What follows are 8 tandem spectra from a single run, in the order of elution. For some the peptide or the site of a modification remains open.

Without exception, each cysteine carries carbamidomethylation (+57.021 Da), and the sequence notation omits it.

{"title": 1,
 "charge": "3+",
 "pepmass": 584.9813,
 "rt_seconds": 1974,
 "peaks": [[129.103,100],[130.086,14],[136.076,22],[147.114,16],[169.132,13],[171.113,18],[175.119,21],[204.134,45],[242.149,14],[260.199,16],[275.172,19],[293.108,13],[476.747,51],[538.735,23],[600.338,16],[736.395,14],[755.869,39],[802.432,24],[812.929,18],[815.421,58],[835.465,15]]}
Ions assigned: 147.114 (y1 +K); 204.134 (y2 +G); 275.172 (y3 +A); 600.338 (y6 +PDI); 815.421 (y9 +GSA); 476.747 (y10^2 +H); 812.929 (y16^2); 129.103 (y1-H2O); 130.086 (y1-NH3); 242.149 (int IAG); 136.076 (imm(Y))
Assignment: KALYEPVHGSAPDIAGK
ID confidence: fairly confident
Alternative assignments: n/a

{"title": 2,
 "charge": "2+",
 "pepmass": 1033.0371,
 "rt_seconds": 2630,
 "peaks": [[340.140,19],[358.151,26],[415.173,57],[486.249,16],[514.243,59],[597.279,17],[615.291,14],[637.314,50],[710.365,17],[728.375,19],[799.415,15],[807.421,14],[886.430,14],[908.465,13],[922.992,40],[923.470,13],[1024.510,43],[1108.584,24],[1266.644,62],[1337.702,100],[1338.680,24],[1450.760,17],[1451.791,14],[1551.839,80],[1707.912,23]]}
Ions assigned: 637.314 (y5); 807.421 (y7 +GL); 908.465 (y8 +T); 1108.584 (y10 +SL); 1266.644 (y12 +SA); 1337.702 (y13 +A); 1450.760 (y14 +I); 1551.839 (y15 +T); 1707.912 (y17 +GV); 922.992 (y18^2 +H); 358.151 (b3 +GYH); 415.173 (b4 +G); 514.243 (b5 +V); 615.291 (b6 +T); 728.375 (b7 +I); 799.415 (b8 +A); 886.430 (b9 +S); 340.140 (b3-H2O); 597.279 (b6-H2O); 710.365 (b7-H2O); 486.249 (a5); 1024.510 (precursor-NH3^2)
Assignment: GYHGVTIASASLTGLPNNHR
ID confidence: confident
Alternative assignments: n/a

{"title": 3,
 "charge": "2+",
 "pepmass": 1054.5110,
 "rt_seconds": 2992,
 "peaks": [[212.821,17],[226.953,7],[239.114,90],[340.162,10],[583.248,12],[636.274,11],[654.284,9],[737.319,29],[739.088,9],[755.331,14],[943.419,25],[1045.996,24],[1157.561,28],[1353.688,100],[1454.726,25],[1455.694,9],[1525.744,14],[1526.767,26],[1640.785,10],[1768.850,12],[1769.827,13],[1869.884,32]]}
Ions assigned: 943.419 (y8); 1157.561 (y10 +TL); 1353.688 (y12 +PV); 1454.726 (y13 +T); 1525.744 (y14 +A); 1640.785 (y15 +D); 1768.850 (y16 +Q); 1869.884 (y17 +T); 239.114 (b2 +TH); 340.162 (b3 +T); 583.248 (b5 +QD); 654.284 (b6 +A); 755.331 (b7 +T); 636.274 (b6-H2O); 737.319 (b7-H2O); 1045.996 (precursor-NH3^2)
Assignment: THTQDATPVTLGQEFSGYR
ID confidence: fairly confident
Alternative assignments: n/a

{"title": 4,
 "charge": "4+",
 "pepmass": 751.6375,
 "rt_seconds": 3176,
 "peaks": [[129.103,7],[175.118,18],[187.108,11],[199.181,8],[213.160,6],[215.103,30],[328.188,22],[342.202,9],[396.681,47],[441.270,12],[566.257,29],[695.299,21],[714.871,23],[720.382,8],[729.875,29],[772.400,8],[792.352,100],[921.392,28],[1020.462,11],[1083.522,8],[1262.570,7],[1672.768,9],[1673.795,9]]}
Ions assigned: 175.118 (y1 +R); 566.257 (y4 +EFD); 695.299 (y5 +E); 792.352 (y6 +P); 396.681 (y6^2); 921.392 (y7 +E); 1020.462 (y8 +V); 1262.570 (y10 +EL); 1672.768 (y14); 215.103 (b2 +VD); 328.188 (b3 +I); 441.270 (b4 +L); 187.108 (a2); 213.160 (int LV); 342.202 (int DIL)
Assignment: VDILVNNAGIGHKPQNAELVEPEEFDR
ID confidence: fairly confident
Alternative assignments: n/a

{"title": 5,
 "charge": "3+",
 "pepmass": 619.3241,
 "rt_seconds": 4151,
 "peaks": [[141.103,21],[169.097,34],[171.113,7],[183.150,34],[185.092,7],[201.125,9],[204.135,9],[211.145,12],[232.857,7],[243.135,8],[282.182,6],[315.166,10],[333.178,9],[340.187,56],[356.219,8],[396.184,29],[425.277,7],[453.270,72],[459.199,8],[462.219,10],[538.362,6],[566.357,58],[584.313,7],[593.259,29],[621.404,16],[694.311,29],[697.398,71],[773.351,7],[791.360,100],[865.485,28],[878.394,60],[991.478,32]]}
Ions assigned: 204.135 (y2 +GK); 333.178 (y3 +E); 462.219 (y4 +E); 593.259 (y5 +M); 694.311 (y6 +T); 791.360 (y7 +P); 396.184 (y7^2); 878.394 (y8 +S); 991.478 (y9 +L); 211.145 (b2 +PI); 340.187 (b3 +E); 453.270 (b4 +I); 566.357 (b5 +L); 697.398 (b6 +M); 865.485 (b8 +PA); 315.166 (y3-H2O); 773.351 (y7-H2O); 183.150 (a2); 425.277 (a4); 538.362 (a5); 141.103 (int PA-CO); 169.097 (int PA); 185.092 (int SP); 201.125 (int LS); 243.135 (int IE); 282.182 (int PAL); 356.219 (int IEI)
Assignment: PIEILMPALSPTMEEGK
ID confidence: confident
Alternative assignments: n/a

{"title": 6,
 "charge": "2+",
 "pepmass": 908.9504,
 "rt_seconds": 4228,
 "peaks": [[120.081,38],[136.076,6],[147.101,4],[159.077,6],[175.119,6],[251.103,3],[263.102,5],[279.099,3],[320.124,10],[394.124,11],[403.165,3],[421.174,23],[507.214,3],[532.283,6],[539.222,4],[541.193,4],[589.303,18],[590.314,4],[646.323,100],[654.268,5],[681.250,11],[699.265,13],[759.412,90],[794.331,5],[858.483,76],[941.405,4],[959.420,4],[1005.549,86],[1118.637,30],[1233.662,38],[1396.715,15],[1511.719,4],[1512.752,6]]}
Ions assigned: 175.119 (y1 +R); 532.283 (y6); 589.303 (y7 +G); 646.323 (y8 +G); 759.412 (y9 +I); 858.483 (y10 +V); 1005.549 (y11 +F); 1118.637 (y12 +L); 1233.662 (y13 +D); 1396.715 (y14 +Y); 159.077 (b2 +TG); 421.174 (b4 +FD); 699.265 (b6 +YD); 959.420 (b8 +LF); 403.165 (b4-H2O); 681.250 (b6-H2O); 794.331 (b7-H2O); 941.405 (b8-H2O); 251.103 (int DY-CO); 263.102 (int FD); 279.099 (int DY); 320.124 (int GFD); 394.124 (int DYD); 541.193 (int FDYD); 120.081 (imm(F)); 136.076 (imm(Y))
Assignment: TGFDYDLFVIGGGSGGVR
ID confidence: confident
Alternative assignments: n/a

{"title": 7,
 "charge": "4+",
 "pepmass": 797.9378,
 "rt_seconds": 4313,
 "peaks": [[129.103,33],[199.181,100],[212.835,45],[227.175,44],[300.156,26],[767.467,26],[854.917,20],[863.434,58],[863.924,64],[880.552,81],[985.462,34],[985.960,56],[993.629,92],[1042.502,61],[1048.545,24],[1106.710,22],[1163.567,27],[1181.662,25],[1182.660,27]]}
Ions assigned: 1048.545 (y9); 1163.567 (y10 +D); 863.434 (y15^2); 985.462 (y17^2 +DE); 227.175 (b2 +IL); 767.467 (b7); 880.552 (b8 +L); 993.629 (b9 +L); 1106.710 (b10 +L); 129.103 (y1-H2O); 854.917 (y15-NH3^2); 199.181 (a2); 300.156 (int LDA); 985.960 (y17^2 isotope)
Assignment: ILLSKPDLLLLDEPTNHLDAETTAWLEK
ID confidence: fairly confident
Alternative assignments: n/a

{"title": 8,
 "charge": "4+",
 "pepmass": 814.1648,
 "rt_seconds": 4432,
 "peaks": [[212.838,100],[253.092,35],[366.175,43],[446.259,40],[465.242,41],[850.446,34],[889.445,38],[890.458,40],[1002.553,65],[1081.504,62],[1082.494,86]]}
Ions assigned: 446.259 (y4); 889.445 (y8); 1002.553 (y9 +L); 253.092 (b2 +DH); 366.175 (b3 +L); 465.242 (b4 +V); 850.446 (b8)
Assignment: DHLVISNASCTTNCLAPVAQVLNDTIGIEK
ID confidence: tentative
Alternative assignments: n/a

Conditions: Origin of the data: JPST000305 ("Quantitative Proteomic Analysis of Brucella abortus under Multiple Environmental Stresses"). Taxon: Brucella abortus. Sample details: strain: 104-M; material: cells. Proteolytic enzyme: trypsin. The data come from Q Exactive.